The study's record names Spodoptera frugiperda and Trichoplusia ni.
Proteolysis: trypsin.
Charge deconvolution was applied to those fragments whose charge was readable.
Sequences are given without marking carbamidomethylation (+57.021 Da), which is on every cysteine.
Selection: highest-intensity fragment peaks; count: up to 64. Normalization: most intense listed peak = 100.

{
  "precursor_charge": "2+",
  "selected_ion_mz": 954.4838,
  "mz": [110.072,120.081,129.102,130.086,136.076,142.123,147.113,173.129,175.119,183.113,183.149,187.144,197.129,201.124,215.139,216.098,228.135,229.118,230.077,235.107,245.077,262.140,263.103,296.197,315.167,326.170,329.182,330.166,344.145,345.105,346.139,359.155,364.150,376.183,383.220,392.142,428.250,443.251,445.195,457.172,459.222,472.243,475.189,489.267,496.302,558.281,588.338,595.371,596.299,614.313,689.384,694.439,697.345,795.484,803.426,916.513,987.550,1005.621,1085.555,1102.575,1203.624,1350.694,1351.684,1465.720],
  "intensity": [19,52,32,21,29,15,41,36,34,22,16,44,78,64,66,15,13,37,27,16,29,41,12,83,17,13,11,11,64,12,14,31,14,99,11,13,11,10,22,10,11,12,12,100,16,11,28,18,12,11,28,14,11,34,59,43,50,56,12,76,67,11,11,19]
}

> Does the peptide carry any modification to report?
Yes. Modification entry: deamidation on N8.

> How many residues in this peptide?
Length: 17 residues.

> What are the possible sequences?
LTVEDFTN(deam)AINTVINDK
Estimated confidence: 0.99
Other contenders: none close

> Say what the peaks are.
120.081 immonium F; 129.102 y1-H2O; 130.086 y1-NH3; 147.113 y1; 173.129 int TV-CO; 183.113 int TV-H2O; 187.144 a2; 197.129 b2-H2O; 201.124 int TV; 215.139 b2; 216.098 int NT; 228.135 int IN; 229.118 int VE; 230.077 int ND; 235.107 int DF-CO; 245.077 int ED; 262.140 y2; 263.103 int DF; 296.197 b3-H2O; 315.167 int NTV; 329.182 int INT; 330.166 int TVE; 344.145 int VED; 346.139 int DFT-H2O; 359.155 y3-NH3; 364.150 int DFT; 376.183 y3; 428.250 int INTV; 443.251 b4; 445.195 int TVED; 472.243 y4-NH3; 489.267 y4; 558.281 b5; 588.338 y5; 689.384 y6; 803.426 y7; 916.513 y8; 987.550 y9; 1085.555 y10-NH3; 1102.575 y10; 1203.624 y11; 1350.694 y12; 1465.720 y13

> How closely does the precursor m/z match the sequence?
Error +0.3 ppm vs. calculated m/z 954.4835.

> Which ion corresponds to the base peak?
The peak at m/z 489.267 belongs to y4, i.e. the last 4 residues (INDK), charge 1+.

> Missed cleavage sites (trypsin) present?
Count: 0.